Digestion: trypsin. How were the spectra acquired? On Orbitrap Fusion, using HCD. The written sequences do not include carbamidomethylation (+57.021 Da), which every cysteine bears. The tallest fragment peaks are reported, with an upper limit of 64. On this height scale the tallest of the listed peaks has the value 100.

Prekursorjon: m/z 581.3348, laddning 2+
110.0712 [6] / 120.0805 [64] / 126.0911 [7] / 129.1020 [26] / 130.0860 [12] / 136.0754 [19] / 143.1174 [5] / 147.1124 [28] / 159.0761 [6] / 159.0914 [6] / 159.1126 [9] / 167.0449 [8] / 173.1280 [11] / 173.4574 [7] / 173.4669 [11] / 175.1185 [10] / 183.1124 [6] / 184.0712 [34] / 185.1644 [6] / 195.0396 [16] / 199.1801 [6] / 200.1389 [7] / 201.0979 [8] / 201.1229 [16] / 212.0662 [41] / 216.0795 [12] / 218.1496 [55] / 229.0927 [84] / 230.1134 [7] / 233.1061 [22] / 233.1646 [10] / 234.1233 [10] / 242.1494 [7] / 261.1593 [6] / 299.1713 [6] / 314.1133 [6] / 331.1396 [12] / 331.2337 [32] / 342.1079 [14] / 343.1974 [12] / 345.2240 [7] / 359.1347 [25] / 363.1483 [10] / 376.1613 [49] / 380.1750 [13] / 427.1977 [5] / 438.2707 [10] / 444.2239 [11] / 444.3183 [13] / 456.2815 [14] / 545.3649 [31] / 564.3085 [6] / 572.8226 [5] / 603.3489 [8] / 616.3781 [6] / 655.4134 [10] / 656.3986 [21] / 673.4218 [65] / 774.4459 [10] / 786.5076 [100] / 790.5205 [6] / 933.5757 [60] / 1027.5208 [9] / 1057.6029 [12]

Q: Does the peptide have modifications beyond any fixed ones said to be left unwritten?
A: No modifications to list.

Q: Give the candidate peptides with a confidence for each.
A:
#1 NNFLQTLIAK (secure, 99%)

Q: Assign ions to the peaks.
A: imm. F 120.0805, y(1)-H2O+ 129.1020, y(1)-NH3+ 130.0860, y(1)+ 147.1124, y(2)-H2O+ 200.1389, a(2)+ 201.0979, y(2)-NH3+ 201.1229, b(2)-NH3+ 212.0662, y(2)+ 218.1496, b(2)+ 229.0927, internal QT 230.1134, internal FL-CO 233.1646, internal LQ 242.1494, internal FL 261.1593, y(3)+ 331.2337, internal LQT 343.1974, b(3)-NH3+ 359.1347, b(3)+ 376.1613, y(4)+ 444.3183, internal LQTL 456.2815, y(5)+ 545.3649, prec-NH3++ 572.8226, y(6)-H2O+ 655.4134, y(6)-NH3+ 656.3986, y(6)+ 673.4218, y(7)+ 786.5076, y(8)+ 933.5757

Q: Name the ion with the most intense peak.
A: mz=786.5076; ion=y(7)+; description=the last 7 residues (LQTLIAK), charge 1+

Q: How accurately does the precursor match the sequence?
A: From the calculated m/z, 581.3350, an error of -0.3 ppm follows.

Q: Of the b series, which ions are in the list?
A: b2 and b3.

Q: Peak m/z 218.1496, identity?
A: Assignment for m/z 218.1496: y(2)+, i.e. the last 2 residues (AK), charge 1+.